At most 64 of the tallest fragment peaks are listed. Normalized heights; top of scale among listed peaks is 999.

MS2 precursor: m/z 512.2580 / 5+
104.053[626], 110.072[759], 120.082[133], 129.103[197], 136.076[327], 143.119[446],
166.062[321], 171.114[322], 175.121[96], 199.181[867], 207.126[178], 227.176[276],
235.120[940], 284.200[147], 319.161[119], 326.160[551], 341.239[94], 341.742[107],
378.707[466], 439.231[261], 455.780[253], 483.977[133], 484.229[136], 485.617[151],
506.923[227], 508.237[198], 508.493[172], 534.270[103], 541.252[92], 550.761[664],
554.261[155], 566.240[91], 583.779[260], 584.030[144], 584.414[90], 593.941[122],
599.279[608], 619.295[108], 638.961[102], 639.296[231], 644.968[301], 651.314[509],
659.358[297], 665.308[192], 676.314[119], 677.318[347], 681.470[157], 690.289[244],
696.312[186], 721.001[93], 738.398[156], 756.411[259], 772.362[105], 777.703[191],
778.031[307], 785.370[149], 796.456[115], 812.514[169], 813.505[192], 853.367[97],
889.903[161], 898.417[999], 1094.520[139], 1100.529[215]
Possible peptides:
  ILGLMPHPEAFNHPTNHPDYTR, probability 0.99
Precursor mass error: +8.0 ppm
Backbone bonds with an ion: 14 of 21
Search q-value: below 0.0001
Observed mass: 2556.254 Da
Residues whose order the peaks leave open: P8-E9, A10-F11, P14-H17, Y20-T21
Peak identities:
y15++ 898.417
internal PH 235.120
a2+ 199.181
immonium H 110.072
y9++ 550.761
immonium M 104.053
y15+++ 599.279
y5++ 326.160
y5+ 651.314
internal LG-CO 143.119
y17+++ 677.318
immonium Y 136.076
internal LG 171.114
y20+++ isotope 778.031
y16+++ 644.968
b2+ 227.176
y3+ 439.231
y9+ 1100.529
y20+++ 777.703
internal PEAFNH 696.312
internal PH-CO 207.126
y15-NH3++ 889.903
y4+ 554.261
y13++ 785.370
b3+ 284.200
immonium F 120.082
y11++ 676.314
y10++ 619.295
y1+ 175.121
y18+++ 721.001

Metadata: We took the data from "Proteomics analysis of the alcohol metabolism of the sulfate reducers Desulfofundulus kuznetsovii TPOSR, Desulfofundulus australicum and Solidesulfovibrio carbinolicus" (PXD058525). Conditions of this sample: material: cells; genotype: wild type; treatment: electron donor: methanol; dose: 20 mM; medium: sulfate basal medium with cobalt and vitamin B12; time: mid-exponential phase. Proteins were subjected to digestion with trypsin. Fragmentation was carried out by HCD, with Orbitrap Exploris 480 as the instrument.